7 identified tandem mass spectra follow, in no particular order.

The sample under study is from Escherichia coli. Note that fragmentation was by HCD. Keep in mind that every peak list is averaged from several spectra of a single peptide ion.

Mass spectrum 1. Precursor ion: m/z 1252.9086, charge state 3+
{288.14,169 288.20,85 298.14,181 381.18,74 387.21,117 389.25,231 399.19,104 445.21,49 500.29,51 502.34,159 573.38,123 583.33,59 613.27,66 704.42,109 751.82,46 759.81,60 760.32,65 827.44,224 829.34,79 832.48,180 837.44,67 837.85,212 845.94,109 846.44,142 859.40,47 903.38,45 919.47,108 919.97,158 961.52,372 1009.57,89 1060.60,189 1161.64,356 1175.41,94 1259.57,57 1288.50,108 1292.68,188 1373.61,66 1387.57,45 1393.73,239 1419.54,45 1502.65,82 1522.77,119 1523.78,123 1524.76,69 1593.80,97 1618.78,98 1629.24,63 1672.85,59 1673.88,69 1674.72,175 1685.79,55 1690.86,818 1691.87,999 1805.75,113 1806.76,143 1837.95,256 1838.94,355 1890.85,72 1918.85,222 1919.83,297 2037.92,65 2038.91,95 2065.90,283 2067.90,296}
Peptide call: GVMVLDDEDREN[+0.9840]EGDMIFPAETMTVEQMALTIR - 99%
Labelled peaks:
{288.14,169(b3) 288.20,85(y2) 298.14,181(int. PAE) 381.18,74(n/a) 387.21,117(b4) 389.25,231(y3) 399.19,104(int. PAET) 445.21,49(int. FPAE) 500.29,51(b5) 502.34,159(y4) 573.38,123(y5) 583.33,59(n/a) 613.27,66(n/a) 704.42,109(y6) 751.82,46(n/a) 759.81,60(n/a) 760.32,65(n/a) 827.44,224(n/a) 829.34,79(b15-H2O^2+) 832.48,180(y7) 837.44,67(n/a) 837.85,212(n/a) 845.94,109(y15^2+) 846.44,142(y15^2+ M+1) 859.40,47(b8) 903.38,45(n/a) 919.47,108(y16^2+) 919.97,158(y16^2+ M+1) 961.52,372(y8) 1009.57,89(n/a) 1060.60,189(y9) 1161.64,356(y10) 1175.41,94(n/a) 1259.57,57(b11) 1288.50,108(n/a) 1292.68,188(y11) 1373.61,66(n/a) 1387.57,45(n/a) 1393.73,239(y12) 1419.54,45(n/a) 1502.65,82(n/a) 1522.77,119(y13) 1523.78,123(y13 M+1) 1524.76,69(y13 M+2) 1593.80,97(y14) 1618.78,98(n/a) 1629.24,63(y28^2+) 1672.85,59(y15-H2O) 1673.88,69(n/a) 1674.72,175(n/a) 1685.79,55(y29^2+) 1690.86,818(y15) 1691.87,999(y15 M+1) 1805.75,113(n/a) 1806.76,143(b16) 1837.95,256(y16) 1838.94,355(y16 M+1) 1890.85,72(n/a) 1918.85,222(n/a) 1919.83,297(b17) 2037.92,65(n/a) 2038.91,95(n/a) 2065.90,283(n/a) 2067.90,296(n/a)}

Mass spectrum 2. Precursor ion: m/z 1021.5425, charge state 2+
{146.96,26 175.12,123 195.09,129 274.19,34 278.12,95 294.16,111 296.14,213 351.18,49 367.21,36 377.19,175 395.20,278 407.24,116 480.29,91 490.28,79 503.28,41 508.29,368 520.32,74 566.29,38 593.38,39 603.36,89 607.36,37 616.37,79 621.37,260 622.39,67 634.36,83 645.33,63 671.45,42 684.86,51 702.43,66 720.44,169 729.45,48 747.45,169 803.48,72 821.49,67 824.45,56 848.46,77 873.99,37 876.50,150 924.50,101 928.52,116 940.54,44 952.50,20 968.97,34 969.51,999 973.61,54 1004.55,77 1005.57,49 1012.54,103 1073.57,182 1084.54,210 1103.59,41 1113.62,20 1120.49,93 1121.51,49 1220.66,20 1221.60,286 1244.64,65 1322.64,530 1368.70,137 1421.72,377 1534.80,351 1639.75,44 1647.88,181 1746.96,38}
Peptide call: GHTVIIVTHDPQVAAQAER - 99%
Labelled peaks:
{146.96,26(n/a) 175.12,123(y1) 195.09,129(b2) 274.19,34(n/a) 278.12,95(b3-H2O) 294.16,111(n/a) 296.14,213(b3) 351.18,49(n/a) 367.21,36(a4) 377.19,175(b4-H2O) 395.20,278(b4) 407.24,116(n/a) 480.29,91(a5) 490.28,79(b5-H2O) 503.28,41(n/a) 508.29,368(b5) 520.32,74(n/a) 566.29,38(n/a) 593.38,39(a6) 603.36,89(b6-H2O) 607.36,37(n/a) 616.37,79(n/a) 621.37,260(b6) 622.39,67(n/a) 634.36,83(n/a) 645.33,63(y6) 671.45,42(n/a) 684.86,51(n/a) 702.43,66(b7-H2O) 720.44,169(b7) 729.45,48(n/a) 747.45,169(n/a) 803.48,72(b8-H2O) 821.49,67(b8) 824.45,56(y15^2+) 848.46,77(n/a) 873.99,37(y16^2+) 876.50,150(n/a) 924.50,101(y17^2+) 928.52,116(n/a) 940.54,44(b9-H2O) 952.50,20(n/a) 968.97,34(n/a) 969.51,999(y9) 973.61,54(n/a) 1004.55,77(n/a) 1005.57,49(n/a) 1012.54,103(precursor-H2O^2+) 1073.57,182(b10) 1084.54,210(y10) 1103.59,41(n/a) 1113.62,20(n/a) 1120.49,93(n/a) 1121.51,49(n/a) 1220.66,20(n/a) 1221.60,286(y11) 1244.64,65(n/a) 1322.64,530(y12) 1368.70,137(n/a) 1421.72,377(y13) 1534.80,351(y14) 1639.75,44(n/a) 1647.88,181(y15) 1746.96,38(y16)}

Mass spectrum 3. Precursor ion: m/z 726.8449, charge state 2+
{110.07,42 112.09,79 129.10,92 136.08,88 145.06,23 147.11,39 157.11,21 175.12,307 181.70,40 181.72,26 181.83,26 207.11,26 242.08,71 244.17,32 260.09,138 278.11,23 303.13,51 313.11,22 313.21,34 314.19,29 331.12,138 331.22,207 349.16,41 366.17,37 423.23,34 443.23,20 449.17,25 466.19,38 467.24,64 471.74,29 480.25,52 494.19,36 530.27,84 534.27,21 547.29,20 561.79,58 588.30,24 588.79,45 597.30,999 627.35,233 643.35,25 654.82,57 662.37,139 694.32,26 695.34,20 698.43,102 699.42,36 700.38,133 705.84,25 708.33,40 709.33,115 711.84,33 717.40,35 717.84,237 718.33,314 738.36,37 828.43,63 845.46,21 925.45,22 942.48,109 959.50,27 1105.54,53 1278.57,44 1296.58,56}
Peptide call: GSDAYNQGLSERR - 99%
Labelled peaks:
{110.07,42(n/a) 112.09,79(imm(R-NH3)) 129.10,92(n/a) 136.08,88(imm(Y)) 145.06,23(b2) 147.11,39(n/a) 157.11,21(y1-H2O) 175.12,307(y1) 181.70,40(n/a) 181.72,26(n/a) 181.83,26(n/a) 207.11,26(n/a) 242.08,71(b3-H2O) 244.17,32(n/a) 260.09,138(b3) 278.11,23(int. YN) 303.13,51(a4) 313.11,22(b4-H2O) 313.21,34(y2-H2O) 314.19,29(y2-NH3) 331.12,138(b4) 331.22,207(y2) 349.16,41(int. AYN) 366.17,37(n/a) 423.23,34(y7^2+) 443.23,20(y3-NH3) 449.17,25(n/a) 466.19,38(a5) 467.24,64(n/a) 471.74,29(y8-NH3^2+) 480.25,52(y8^2+) 494.19,36(b5) 530.27,84(y4-NH3) 534.27,21(n/a) 547.29,20(y4) 561.79,58(y9^2+) 588.30,24(y10-H2O^2+) 588.79,45(y10-NH3^2+) 597.30,999(y10^2+) 627.35,233(n/a) 643.35,25(y5-NH3) 654.82,57(y11^2+) 662.37,139(n/a) 694.32,26(n/a) 695.34,20(n/a) 698.43,102(n/a) 699.42,36(n/a) 700.38,133(y6-NH3) 705.84,25(n/a) 708.33,40(n/a) 709.33,115(n/a) 711.84,33(n/a) 717.40,35(y6) 717.84,237(precursor-H2O^2+) 718.33,314(precursor-NH3^2+) 738.36,37(n/a) 828.43,63(y7-NH3) 845.46,21(y7) 925.45,22(n/a) 942.48,109(y8-NH3) 959.50,27(y8) 1105.54,53(y9-NH3) 1278.57,44(b12) 1296.58,56(n/a)}

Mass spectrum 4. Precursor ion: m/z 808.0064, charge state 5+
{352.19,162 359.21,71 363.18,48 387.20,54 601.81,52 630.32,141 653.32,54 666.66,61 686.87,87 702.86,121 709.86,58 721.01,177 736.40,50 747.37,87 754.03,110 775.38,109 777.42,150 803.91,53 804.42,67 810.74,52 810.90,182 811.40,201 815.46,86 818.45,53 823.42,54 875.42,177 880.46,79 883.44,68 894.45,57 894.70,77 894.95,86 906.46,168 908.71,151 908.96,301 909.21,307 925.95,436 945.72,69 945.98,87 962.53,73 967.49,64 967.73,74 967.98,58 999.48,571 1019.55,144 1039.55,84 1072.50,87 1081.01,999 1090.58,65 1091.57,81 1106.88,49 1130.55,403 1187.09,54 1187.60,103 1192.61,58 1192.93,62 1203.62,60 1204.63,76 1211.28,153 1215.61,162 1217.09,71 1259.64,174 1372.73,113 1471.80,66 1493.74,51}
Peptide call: GLSFGGSLIRPEATGYGLVYFTEAMLKRHGMGFEGMR - 90%
Labelled peaks:
{352.19,162(n/a) 359.21,71(n/a) 363.18,48(y3) 387.20,54(b4-H2O) 601.81,52(n/a) 630.32,141(n/a) 653.32,54(y11^2+) 666.66,61(y17^3+) 686.87,87(n/a) 702.86,121(n/a) 709.86,58(y12^2+) 721.01,177(y18^3+) 736.40,50(n/a) 747.37,87(n/a) 754.03,110(y19^3+) 775.38,109(y13^2+) 777.42,150(n/a) 803.91,53(b16^2+) 804.42,67(b16^2+ M+1) 810.74,52(y21^3+) 810.90,182(y14^2+) 811.40,201(y14^2+ M+1) 815.46,86(n/a) 818.45,53(n/a) 823.42,54(b17-H2O^2+) 875.42,177(y15^2+) 880.46,79(b18-NH3^2+) 883.44,68(n/a) 894.45,57(n/a) 894.70,77(n/a) 894.95,86(n/a) 906.46,168(n/a) 908.71,151(n/a) 908.96,301(n/a) 909.21,307(n/a) 925.95,436(y16^2+) 945.72,69(n/a) 945.98,87(n/a) 962.53,73(n/a) 967.49,64(n/a) 967.73,74(n/a) 967.98,58(n/a) 999.48,571(y17^2+) 1019.55,144(n/a) 1039.55,84(n/a) 1072.50,87(y18-NH3^2+) 1081.01,999(y18^2+) 1090.58,65(n/a) 1091.57,81(n/a) 1106.88,49(n/a) 1130.55,403(y19^2+) 1187.09,54(y20^2+) 1187.60,103(y20^2+ M+1) 1192.61,58(n/a) 1192.93,62(n/a) 1203.62,60(n/a) 1204.63,76(n/a) 1211.28,153(y33^3+) 1215.61,162(y21^2+) 1217.09,71(n/a) 1259.64,174(n/a) 1372.73,113(n/a) 1471.80,66(n/a) 1493.74,51(n/a)}

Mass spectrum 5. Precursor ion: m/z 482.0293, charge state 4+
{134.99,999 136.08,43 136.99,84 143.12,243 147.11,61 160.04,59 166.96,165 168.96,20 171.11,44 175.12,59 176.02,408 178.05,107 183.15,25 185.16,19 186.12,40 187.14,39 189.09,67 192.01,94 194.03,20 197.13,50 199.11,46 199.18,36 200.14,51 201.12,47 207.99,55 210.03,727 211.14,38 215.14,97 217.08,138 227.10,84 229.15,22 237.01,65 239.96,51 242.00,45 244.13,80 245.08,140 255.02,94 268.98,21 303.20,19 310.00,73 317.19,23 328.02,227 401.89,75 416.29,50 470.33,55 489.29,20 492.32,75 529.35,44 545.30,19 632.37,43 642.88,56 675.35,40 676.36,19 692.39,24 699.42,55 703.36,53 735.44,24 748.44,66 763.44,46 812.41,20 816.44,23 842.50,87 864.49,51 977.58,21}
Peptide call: GIDEILEGKKPITDLGVK - 90%
Labelled peaks:
{134.99,999(n/a) 136.08,43(n/a) 136.99,84(n/a) 143.12,243(a2) 147.11,61(y1) 160.04,59(n/a) 166.96,165(n/a) 168.96,20(n/a) 171.11,44(b2) 175.12,59(n/a) 176.02,408(n/a) 178.05,107(n/a) 183.15,25(n/a) 185.16,19(n/a) 186.12,40(n/a) 187.14,39(n/a) 189.09,67(n/a) 192.01,94(n/a) 194.03,20(n/a) 197.13,50(n/a) 199.11,46(n/a) 199.18,36(n/a) 200.14,51(n/a) 201.12,47(n/a) 207.99,55(n/a) 210.03,727(n/a) 211.14,38(n/a) 215.14,97(n/a) 217.08,138(n/a) 227.10,84(n/a) 229.15,22(y2-NH3) 237.01,65(n/a) 239.96,51(n/a) 242.00,45(n/a) 244.13,80(n/a) 245.08,140(n/a) 255.02,94(n/a) 268.98,21(n/a) 303.20,19(y3) 310.00,73(n/a) 317.19,23(n/a) 328.02,227(n/a) 401.89,75(n/a) 416.29,50(y4) 470.33,55(n/a) 489.29,20(n/a) 492.32,75(n/a) 529.35,44(n/a) 545.30,19(n/a) 632.37,43(n/a) 642.88,56(y12^2+) 675.35,40(n/a) 676.36,19(n/a) 692.39,24(n/a) 699.42,55(y13^2+) 703.36,53(n/a) 735.44,24(n/a) 748.44,66(n/a) 763.44,46(n/a) 812.41,20(n/a) 816.44,23(n/a) 842.50,87(y8) 864.49,51(n/a) 977.58,21(n/a)}

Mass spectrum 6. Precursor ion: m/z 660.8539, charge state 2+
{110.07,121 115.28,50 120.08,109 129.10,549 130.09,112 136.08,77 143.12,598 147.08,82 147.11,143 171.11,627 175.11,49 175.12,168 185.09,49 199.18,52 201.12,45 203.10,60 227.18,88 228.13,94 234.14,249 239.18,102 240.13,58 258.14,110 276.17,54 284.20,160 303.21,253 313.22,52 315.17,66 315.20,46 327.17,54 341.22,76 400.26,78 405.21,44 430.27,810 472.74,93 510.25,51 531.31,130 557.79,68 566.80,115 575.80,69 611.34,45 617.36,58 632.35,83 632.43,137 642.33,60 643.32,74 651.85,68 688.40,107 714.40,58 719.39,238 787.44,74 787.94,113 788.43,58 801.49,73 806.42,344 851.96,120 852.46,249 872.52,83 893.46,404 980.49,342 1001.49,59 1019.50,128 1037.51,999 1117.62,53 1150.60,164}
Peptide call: GLLGSSSSTTPVSK - 99%
Labelled peaks:
{110.07,121(n/a) 115.28,50(n/a) 120.08,109(n/a) 129.10,549(y1-H2O) 130.09,112(y1-NH3) 136.08,77(n/a) 143.12,598(a2) 147.08,82(n/a) 147.11,143(y1) 171.11,627(b2) 175.11,49(int. TT-CO) 175.12,168(n/a) 185.09,49(int. TT-H2O) 199.18,52(int. LL-CO) 201.12,45(n/a) 203.10,60(int. TT) 227.18,88(int. LL) 228.13,94(n/a) 234.14,249(y2) 239.18,102(n/a) 240.13,58(int. LGS-H2O) 258.14,110(int. LGS) 276.17,54(n/a) 284.20,160(b3) 303.21,253(n/a) 313.22,52(a4) 315.17,66(n/a) 315.20,46(y3-H2O) 327.17,54(n/a) 341.22,76(b4) 400.26,78(n/a) 405.21,44(n/a) 430.27,810(y4) 472.74,93(n/a) 510.25,51(y11-H2O^2+) 531.31,130(y5) 557.79,68(n/a) 566.80,115(y12-H2O^2+) 575.80,69(y12^2+) 611.34,45(n/a) 617.36,58(n/a) 632.35,83(n/a) 632.43,137(n/a) 642.33,60(n/a) 643.32,74(n/a) 651.85,68(precursor-H2O^2+) 688.40,107(n/a) 714.40,58(n/a) 719.39,238(y7) 787.44,74(n/a) 787.94,113(n/a) 788.43,58(n/a) 801.49,73(n/a) 806.42,344(y8) 851.96,120(n/a) 852.46,249(n/a) 872.52,83(n/a) 893.46,404(y9) 980.49,342(y10) 1001.49,59(n/a) 1019.50,128(y11-H2O) 1037.51,999(y11) 1117.62,53(n/a) 1150.60,164(y12)}

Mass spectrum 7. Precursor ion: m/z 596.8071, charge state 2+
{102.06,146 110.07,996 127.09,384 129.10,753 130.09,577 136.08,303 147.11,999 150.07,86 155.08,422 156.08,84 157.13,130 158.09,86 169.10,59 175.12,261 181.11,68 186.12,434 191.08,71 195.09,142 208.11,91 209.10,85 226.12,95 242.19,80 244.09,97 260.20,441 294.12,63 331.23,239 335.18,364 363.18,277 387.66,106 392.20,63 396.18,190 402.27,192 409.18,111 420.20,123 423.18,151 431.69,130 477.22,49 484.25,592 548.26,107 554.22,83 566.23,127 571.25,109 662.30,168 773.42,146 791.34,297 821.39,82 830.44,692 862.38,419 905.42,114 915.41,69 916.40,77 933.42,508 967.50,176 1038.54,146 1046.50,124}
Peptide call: GPAHGGANEAALK - 99%
Labelled peaks:
{102.06,146(imm(E)) 110.07,996(imm(H)) 127.09,384(a2) 129.10,753(y1-H2O) 130.09,577(y1-NH3) 136.08,303(n/a) 147.11,999(y1) 150.07,86(n/a) 155.08,422(b2) 156.08,84(n/a) 157.13,130(n/a) 158.09,86(n/a) 169.10,59(int. PA) 175.12,261(n/a) 181.11,68(int. AH-CO) 186.12,434(n/a) 191.08,71(n/a) 195.09,142(int. HG) 208.11,91(b3-H2O) 209.10,85(int. AH) 226.12,95(b3) 242.19,80(y2-H2O) 244.09,97(int. NE) 260.20,441(y2) 294.12,63(n/a) 331.23,239(y3) 335.18,364(a4) 363.18,277(b4) 387.66,106(b9-NH3^2+) 392.20,63(a5) 396.18,190(b9^2+) 402.27,192(y4) 409.18,111(n/a) 420.20,123(b5) 423.18,151(b10-NH3^2+) 431.69,130(b10^2+) 477.22,49(b6) 484.25,592(y10^2+) 548.26,107(b7) 554.22,83(n/a) 566.23,127(n/a) 571.25,109(n/a) 662.30,168(b8) 773.42,146(y8) 791.34,297(b9) 821.39,82(n/a) 830.44,692(y9) 862.38,419(b10) 905.42,114(a11) 915.41,69(b11-H2O) 916.40,77(b11-NH3) 933.42,508(b11) 967.50,176(y10) 1038.54,146(y11) 1046.50,124(b12)}